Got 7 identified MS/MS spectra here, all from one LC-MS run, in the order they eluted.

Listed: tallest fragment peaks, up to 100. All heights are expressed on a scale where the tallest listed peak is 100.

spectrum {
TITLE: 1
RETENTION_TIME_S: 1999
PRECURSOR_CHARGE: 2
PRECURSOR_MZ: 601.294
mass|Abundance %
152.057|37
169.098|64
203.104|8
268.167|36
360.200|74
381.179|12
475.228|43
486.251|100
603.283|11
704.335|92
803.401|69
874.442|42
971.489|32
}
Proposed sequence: ETPAVTQDGQR
Match confidence: 0.99
PTMs: none
Molecular formula: C48H80N16O20
Calculated mass: 1200.5735 Da
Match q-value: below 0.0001
Peaks accounted for: 486.251 -> y9++; 704.335 -> y6+; 360.200 -> y3+; 803.401 -> y7+; 169.098 -> int. PA; 475.228 -> y4+; 874.442 -> y8+; 268.167 -> int. PAV; 971.489 -> y9+; 381.179 -> b4-H2O+; 603.283 -> y5+; 203.104 -> a2+

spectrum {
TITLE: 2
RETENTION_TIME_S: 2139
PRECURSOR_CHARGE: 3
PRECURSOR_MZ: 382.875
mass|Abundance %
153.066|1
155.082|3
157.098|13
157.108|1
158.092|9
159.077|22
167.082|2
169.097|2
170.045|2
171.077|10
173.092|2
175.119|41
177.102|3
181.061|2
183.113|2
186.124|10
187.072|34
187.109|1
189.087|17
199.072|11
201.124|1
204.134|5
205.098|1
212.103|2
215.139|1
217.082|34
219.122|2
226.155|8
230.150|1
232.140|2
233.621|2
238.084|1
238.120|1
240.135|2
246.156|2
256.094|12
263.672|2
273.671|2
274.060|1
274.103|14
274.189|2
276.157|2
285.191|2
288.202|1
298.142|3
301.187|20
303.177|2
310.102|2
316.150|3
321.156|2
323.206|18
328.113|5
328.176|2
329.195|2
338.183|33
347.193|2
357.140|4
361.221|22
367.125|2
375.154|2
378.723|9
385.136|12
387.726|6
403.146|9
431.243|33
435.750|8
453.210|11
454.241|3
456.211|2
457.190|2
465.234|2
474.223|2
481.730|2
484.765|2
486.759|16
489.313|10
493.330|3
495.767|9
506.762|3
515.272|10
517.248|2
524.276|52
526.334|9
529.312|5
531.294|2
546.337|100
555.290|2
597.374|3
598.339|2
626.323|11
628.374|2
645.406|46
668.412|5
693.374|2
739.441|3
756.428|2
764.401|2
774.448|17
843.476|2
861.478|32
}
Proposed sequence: VGESEVGKSVR
Match confidence: 0.99
PTMs: none
Molecular formula: C47H83N15O18
Calculated mass: 1145.6041 Da
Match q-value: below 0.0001
Peaks accounted for: 546.337 -> y5+; 524.276 -> y10++; 645.406 -> y6+; 175.119 -> y1+; 217.082 -> int. ES; 187.072 -> int. GE; 431.243 -> y8++; 861.478 -> y8+; 159.077 -> int. GE-CO; 361.221 -> y3+; 323.206 -> y6++; 774.448 -> y7+; 189.087 -> int. ES-CO; 486.759 -> b10++; 274.103 -> int. GES; 157.098 -> b2+; 256.094 -> int. GES-H2O; 199.072 -> int. ES-H2O; 515.272 -> y10-H2O++; 489.313 -> y4+; 186.124 -> int. GK; 403.146 -> int. GESE; 495.767 -> y9++; 378.723 -> y7-H2O++; 158.092 -> y1-NH3+; 387.726 -> y7++; 529.312 -> y5-NH3+; 298.142 -> int. SEV-H2O; 316.150 -> int. SEV; 169.097 -> int. SV-H2O; 843.476 -> y8-H2O+; 273.671 -> y5++; 274.189 -> y2+; 628.374 -> y6-NH3+; 285.191 -> int. VGK; 157.108 -> y1-H2O+; 187.109 -> int. SV

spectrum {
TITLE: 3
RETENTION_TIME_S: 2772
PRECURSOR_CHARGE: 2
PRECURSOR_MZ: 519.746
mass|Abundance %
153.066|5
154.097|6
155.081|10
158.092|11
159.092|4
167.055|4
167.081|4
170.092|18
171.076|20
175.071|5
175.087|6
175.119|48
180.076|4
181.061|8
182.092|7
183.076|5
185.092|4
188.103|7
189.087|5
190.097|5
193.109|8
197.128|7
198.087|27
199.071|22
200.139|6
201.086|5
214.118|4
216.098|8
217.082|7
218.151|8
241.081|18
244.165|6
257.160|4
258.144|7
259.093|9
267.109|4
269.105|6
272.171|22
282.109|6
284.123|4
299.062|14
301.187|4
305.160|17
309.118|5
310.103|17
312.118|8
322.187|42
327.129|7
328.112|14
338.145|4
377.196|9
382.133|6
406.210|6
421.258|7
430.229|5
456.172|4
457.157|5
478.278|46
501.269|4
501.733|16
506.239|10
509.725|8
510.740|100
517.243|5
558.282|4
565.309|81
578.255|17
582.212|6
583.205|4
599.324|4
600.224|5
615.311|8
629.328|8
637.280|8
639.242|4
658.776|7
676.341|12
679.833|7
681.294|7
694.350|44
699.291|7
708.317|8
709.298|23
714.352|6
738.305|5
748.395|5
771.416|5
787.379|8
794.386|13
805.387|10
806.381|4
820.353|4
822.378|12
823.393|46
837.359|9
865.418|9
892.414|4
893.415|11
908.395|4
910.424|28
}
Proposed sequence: QSEESGVFR
Match confidence: 0.99
PTMs: none
Molecular formula: C43H67N13O17
Calculated mass: 1037.4778 Da
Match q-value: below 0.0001
Peaks accounted for: 510.740 -> parent-H2O++; 565.309 -> y5+; 175.119 -> y1+; 478.278 -> y4+; 823.393 -> y7+; 694.350 -> y6+; 322.187 -> y2+; 910.424 -> y8+; 198.087 -> b2-H2O+; 199.071 -> b2-NH3+; 241.081 -> int. EE-H2O; 305.160 -> y2-NH3+; 328.112 -> b3-NH3+; 676.341 -> y6-H2O+; 158.092 -> y1-NH3+; 805.387 -> y7-H2O+; 259.093 -> int. EE; 216.098 -> b2+; 421.258 -> y3+; 327.129 -> b3-H2O+; 188.103 -> a2+; 699.291 -> b7-H2O+; 217.082 -> int. SE; 600.224 -> b6-H2O+; 189.087 -> int. SE-CO; 457.157 -> b4-NH3+; 456.172 -> b4-H2O+; 892.414 -> y8-H2O+

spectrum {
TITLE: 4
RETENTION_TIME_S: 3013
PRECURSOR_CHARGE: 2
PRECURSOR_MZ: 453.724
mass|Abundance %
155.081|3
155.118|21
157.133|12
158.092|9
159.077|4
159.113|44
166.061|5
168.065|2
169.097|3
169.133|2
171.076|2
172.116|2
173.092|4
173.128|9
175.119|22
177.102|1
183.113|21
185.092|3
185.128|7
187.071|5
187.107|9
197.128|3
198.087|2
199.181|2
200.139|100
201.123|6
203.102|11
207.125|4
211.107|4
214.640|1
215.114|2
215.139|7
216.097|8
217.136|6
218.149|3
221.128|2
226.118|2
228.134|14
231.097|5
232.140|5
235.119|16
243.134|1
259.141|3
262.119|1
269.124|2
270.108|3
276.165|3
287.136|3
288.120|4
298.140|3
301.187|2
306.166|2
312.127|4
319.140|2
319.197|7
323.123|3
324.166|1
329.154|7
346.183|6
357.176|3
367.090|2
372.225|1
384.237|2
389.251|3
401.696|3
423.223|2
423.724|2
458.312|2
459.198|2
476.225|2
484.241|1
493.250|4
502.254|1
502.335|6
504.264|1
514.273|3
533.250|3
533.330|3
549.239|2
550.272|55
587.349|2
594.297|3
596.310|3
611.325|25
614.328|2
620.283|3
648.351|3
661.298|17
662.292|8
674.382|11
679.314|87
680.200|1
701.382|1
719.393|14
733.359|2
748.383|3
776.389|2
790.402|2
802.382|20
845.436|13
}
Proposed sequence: NIEGFNGR
Match confidence: 0.99
PTMs: none
Molecular formula: C38H59N13O13
Calculated mass: 905.4355 Da
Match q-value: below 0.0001
Peaks accounted for: 200.139 -> a2+; 679.314 -> y6+; 550.272 -> y5+; 175.119 -> y1+; 661.298 -> y6-H2O+; 228.134 -> b2+; 158.092 -> y1-NH3+; 662.292 -> y6-NH3+; 215.139 -> int. IE-CO; 329.154 -> y3-NH3+; 346.183 -> y3+; 232.140 -> y2+; 187.071 -> int. EG; 493.250 -> y4+; 211.107 -> b2-NH3+; 159.077 -> int. EG-CO; 357.176 -> b3+; 533.250 -> y5-NH3+; 215.114 -> y2-NH3+; 319.140 -> int. GFN; 476.225 -> y4-NH3+; 262.119 -> int. FN; 243.134 -> int. IE
Another precursor seems to contribute: TEGDILTR, charge 2, m/z 452.74; its peaks: 231.097 -> b2+; 276.165 -> y2+; 288.120 -> b3+; 389.251 -> y3+; 502.335 -> y4+; 674.382 -> y6+

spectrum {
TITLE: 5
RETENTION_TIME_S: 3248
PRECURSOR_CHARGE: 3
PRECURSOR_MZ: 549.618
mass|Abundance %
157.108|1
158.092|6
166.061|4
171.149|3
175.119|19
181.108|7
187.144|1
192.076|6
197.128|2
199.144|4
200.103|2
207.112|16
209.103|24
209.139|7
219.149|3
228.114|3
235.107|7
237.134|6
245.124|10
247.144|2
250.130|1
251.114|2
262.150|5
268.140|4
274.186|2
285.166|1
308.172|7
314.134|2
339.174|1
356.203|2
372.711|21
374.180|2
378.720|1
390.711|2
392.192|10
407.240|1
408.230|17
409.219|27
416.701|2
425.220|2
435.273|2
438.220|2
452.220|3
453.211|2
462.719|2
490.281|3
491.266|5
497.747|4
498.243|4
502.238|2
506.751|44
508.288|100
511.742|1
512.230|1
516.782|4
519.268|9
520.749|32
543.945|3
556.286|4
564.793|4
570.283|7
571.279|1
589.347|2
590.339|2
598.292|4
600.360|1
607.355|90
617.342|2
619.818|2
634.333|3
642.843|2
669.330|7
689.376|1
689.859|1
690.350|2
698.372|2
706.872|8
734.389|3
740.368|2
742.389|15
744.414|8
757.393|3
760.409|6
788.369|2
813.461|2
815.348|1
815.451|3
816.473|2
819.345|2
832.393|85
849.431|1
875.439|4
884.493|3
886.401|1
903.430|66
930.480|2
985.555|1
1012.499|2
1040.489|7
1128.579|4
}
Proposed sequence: YAQRPTDAHVVFSR
Match confidence: 0.99
PTMs: none
Molecular formula: C73H111N23O21
Calculated mass: 1645.8325 Da
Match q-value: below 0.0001
Peaks accounted for: 508.288 -> y4+; 607.355 -> y5+; 832.393 -> b7+; 903.430 -> b8+; 520.749 -> b9++; 409.219 -> y3+; 209.103 -> int. AH; 372.711 -> y6++; 175.119 -> y1+; 408.230 -> y7++; 207.112 -> a2+; 742.389 -> y13++; 245.124 -> y2-NH3+; 392.192 -> y3-NH3+; 519.268 -> b4+; 706.872 -> y12++; 744.414 -> y6+; 308.172 -> int. AHV; 209.139 -> int. HV-CO; 181.108 -> int. AH-CO; 235.107 -> b2+; 570.283 -> b10++; 1040.489 -> b9+; 158.092 -> y1-NH3+; 237.134 -> int. HV; 262.150 -> y2+; 491.266 -> y4-NH3+; 199.144 -> int. VV; 1128.579 -> y10+; 875.439 -> a8+; 564.793 -> y10++; 815.451 -> y7+; 543.945 -> parent-NH3+++; 171.149 -> int. VV-CO; 452.220 -> b8++; 490.281 -> y4-H2O+; 219.149 -> int. VF-CO; 634.333 -> y11-NH3++; 416.701 -> b7++; 314.134 -> int. PTD; 589.347 -> y5-H2O+; 502.238 -> b4-NH3+; 642.843 -> y11++; 200.103 -> int. AQ; 619.818 -> b11++; 247.144 -> int. VF; 356.203 -> int. AQR; 1012.499 -> a9+; 930.480 -> y8+; 886.401 -> b8-NH3+; 511.742 -> b9-H2O++; 512.230 -> b9-NH3++; 407.240 -> int. AHVV; 285.166 -> int. QR; 157.108 -> y1-H2O+

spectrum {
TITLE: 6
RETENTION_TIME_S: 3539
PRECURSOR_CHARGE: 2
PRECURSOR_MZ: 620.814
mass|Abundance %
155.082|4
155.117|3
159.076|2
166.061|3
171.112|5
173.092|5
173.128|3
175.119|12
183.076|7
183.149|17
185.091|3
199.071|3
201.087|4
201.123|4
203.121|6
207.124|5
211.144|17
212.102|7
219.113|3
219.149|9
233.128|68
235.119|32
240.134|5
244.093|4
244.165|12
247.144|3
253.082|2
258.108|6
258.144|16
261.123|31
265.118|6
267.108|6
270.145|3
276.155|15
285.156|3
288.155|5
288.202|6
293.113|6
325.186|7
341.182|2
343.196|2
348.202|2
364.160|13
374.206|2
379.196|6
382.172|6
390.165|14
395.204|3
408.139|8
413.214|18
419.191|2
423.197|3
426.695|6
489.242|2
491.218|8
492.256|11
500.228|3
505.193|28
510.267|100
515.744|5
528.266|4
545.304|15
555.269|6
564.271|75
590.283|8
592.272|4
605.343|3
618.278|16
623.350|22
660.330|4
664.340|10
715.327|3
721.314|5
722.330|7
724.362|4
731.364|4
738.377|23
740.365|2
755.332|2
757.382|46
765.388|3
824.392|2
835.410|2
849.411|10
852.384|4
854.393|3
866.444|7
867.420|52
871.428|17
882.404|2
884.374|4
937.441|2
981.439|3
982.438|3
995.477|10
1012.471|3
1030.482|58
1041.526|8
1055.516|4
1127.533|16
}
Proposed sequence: IPYEDIPHEK
Match confidence: 0.99
PTMs: none
Molecular formula: C57H85N13O18
Calculated mass: 1239.6136 Da
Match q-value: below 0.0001
Peaks accounted for: 510.267 -> y4+; 564.271 -> y9++; 233.128 -> int. PY-CO; 1030.482 -> y8+; 867.420 -> y7+; 235.119 -> int. PH; 261.123 -> int. PY; 505.193 -> int. PYED; 738.377 -> y6+; 623.350 -> y5+; 413.214 -> y3+; 211.144 -> b2+; 183.149 -> a2+; 618.278 -> b5+; 258.144 -> y2-H2O+; 1127.533 -> y9+; 276.155 -> y2+; 390.165 -> int. PYE; 364.160 -> int. PHE; 492.256 -> y4-H2O+; 849.411 -> y7-H2O+; 408.139 -> int. YED; 590.283 -> a5+; 265.118 -> int. YE-CO; 267.108 -> int. HE; 555.269 -> y9-H2O++; 293.113 -> int. YE; 207.124 -> int. PH-CO; 515.744 -> y8++; 731.364 -> b6+; 715.327 -> int. PYEDIP; 1012.471 -> y8-H2O+; 395.204 -> y3-H2O+; 605.343 -> y5-H2O+; 348.202 -> int. IPH; 374.206 -> b3+

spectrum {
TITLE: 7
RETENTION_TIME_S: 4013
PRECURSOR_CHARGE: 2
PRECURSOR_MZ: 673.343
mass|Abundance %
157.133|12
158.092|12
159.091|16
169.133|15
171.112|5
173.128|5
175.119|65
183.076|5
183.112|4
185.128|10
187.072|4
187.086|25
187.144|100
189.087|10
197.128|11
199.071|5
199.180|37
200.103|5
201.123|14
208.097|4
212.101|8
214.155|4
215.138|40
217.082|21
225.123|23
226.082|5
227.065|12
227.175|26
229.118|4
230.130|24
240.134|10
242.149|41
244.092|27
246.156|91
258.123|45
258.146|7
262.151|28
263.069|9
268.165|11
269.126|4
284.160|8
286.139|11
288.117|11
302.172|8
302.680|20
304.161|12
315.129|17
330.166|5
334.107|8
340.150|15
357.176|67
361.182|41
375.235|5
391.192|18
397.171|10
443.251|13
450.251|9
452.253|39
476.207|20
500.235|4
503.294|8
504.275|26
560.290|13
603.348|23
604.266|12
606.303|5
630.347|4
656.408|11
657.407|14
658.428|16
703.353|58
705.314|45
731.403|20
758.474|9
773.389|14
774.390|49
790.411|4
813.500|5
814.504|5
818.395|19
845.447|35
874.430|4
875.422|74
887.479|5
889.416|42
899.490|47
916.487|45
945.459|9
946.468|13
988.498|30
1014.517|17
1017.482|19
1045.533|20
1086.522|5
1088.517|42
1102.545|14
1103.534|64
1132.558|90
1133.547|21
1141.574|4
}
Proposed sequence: IAM[+15.9949]DPEGIQLSR
Match confidence: 0.90
PTMs: oxidation on M3
Molecular formula: C56H96N16O20S
Calculated mass: 1344.6708 Da
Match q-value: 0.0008
Peaks accounted for: 175.119 -> y1+; 899.490 -> y8+; 262.151 -> y2+; 1014.517 -> y9+; 157.133 -> a2+; 158.092 -> y1-NH3+; 268.165 -> b3-CH4SO+; 185.128 -> b2+; 450.251 -> y8++; 503.294 -> y4+; 375.235 -> y3+
Another precursor seems to contribute: LQDLGLTQDDAR, charge 2, m/z 672.84; its peaks: 242.149 -> b2+; 246.156 -> y2+; 357.176 -> b3+; 361.182 -> y3+; 476.207 -> y4+; 604.266 -> y5+; 705.314 -> y6+; 818.395 -> y7+; 875.422 -> y8+; 988.498 -> y9+; 1103.534 -> y10+

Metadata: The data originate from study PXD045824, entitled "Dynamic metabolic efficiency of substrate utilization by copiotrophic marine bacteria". Organisms in this study: Alteromonas macleodii and Ruegeria pomeroyi DSS-3. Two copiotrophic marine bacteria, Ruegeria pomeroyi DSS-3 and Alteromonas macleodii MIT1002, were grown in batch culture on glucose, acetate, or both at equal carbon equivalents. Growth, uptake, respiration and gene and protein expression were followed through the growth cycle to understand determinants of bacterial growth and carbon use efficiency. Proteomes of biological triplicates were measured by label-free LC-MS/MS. Sample details: strain: DSS-3; material: cells; medium: acetate. The peptides come from proteins digested with trypsin. The mass spectrometer used for acquisition was Orbitrap Fusion.